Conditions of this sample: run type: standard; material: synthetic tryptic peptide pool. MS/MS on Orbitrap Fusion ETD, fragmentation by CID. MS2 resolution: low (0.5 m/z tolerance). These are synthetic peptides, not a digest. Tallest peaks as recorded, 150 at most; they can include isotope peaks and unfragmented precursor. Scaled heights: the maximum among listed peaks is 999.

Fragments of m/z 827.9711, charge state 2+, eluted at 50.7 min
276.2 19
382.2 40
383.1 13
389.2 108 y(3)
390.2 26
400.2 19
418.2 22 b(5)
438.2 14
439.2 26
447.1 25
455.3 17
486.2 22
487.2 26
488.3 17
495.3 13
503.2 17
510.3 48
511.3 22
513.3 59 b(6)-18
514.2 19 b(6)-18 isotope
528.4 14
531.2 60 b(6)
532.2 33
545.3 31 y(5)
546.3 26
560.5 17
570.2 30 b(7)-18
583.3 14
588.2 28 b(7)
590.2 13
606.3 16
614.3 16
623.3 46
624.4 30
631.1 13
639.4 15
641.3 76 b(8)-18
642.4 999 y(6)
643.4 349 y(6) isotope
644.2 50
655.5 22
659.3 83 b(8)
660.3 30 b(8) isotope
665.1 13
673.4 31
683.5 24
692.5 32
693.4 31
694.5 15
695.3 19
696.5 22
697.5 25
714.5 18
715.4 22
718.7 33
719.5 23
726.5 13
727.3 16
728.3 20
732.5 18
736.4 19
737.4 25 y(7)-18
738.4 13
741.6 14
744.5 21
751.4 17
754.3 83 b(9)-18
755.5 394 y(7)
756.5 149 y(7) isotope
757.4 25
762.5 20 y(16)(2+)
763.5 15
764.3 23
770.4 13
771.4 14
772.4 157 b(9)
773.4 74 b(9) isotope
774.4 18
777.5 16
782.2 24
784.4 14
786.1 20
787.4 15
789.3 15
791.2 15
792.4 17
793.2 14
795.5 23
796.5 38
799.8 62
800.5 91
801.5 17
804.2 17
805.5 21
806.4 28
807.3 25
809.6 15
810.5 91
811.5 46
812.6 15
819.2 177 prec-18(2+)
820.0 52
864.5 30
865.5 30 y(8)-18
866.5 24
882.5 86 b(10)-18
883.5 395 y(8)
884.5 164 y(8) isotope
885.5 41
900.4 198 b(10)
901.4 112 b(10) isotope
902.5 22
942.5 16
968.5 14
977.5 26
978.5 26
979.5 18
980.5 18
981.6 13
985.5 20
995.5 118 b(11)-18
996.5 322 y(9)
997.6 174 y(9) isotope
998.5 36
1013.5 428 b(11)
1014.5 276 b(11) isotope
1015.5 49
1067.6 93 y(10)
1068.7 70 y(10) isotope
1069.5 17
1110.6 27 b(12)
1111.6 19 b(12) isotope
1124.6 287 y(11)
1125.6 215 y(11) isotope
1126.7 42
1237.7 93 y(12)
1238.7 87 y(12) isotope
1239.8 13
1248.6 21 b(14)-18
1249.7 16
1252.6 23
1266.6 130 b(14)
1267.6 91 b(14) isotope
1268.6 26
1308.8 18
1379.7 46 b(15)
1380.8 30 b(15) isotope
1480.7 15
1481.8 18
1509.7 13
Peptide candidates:
- MSAGALGALQLPGVLTR (99%)
Formula: C72H127N21O21S | Calculated monoisotopic mass: 1653.9236 Da | Precursor error: +2.4 ppm